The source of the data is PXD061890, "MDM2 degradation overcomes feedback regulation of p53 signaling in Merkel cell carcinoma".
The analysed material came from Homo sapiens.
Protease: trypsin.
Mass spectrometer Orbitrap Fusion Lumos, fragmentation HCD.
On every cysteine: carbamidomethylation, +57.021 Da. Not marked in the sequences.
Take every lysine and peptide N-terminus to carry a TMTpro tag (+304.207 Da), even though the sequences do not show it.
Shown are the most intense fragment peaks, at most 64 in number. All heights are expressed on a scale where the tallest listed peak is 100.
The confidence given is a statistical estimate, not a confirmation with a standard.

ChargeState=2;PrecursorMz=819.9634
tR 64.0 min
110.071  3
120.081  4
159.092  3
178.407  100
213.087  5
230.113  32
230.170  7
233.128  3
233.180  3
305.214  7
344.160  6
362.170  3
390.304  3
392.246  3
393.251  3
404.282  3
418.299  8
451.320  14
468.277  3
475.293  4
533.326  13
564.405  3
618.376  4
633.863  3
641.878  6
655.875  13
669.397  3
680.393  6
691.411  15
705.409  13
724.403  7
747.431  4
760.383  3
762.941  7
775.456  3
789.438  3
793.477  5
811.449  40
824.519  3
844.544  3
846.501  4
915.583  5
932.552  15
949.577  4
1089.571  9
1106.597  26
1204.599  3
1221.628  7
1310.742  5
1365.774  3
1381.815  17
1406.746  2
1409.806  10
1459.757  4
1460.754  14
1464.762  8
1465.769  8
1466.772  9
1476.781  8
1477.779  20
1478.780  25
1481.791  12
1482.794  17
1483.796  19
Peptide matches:
1. LDFLRPYTVPN (very strong, 99%)
Elemental formula: C71[13C]7H120N16[15N]2O20
Bond coverage: 7 of 10
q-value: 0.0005
Taxon: Homo sapiens
Precursor neutral mass: 1637.912 Da
Fragment matches:
811.449 prec-NH3^2+
230.113 y2
1106.597 y9
1381.815 a9
932.552 b5-NH3
705.409 b9^2+
533.326 b2
655.875 b8^2+
1409.806 b9
1089.571 y9-NH3
418.299 b1
1221.628 y10
305.214 tag ion
680.393 b3
344.160 int. PYT-H2O
213.087 y2-NH3
793.477 b4
1310.742 b8
120.081 imm. F
475.293 b5^2+
949.577 b5
1204.599 y10-NH3
390.304 a1
362.170 int. PYT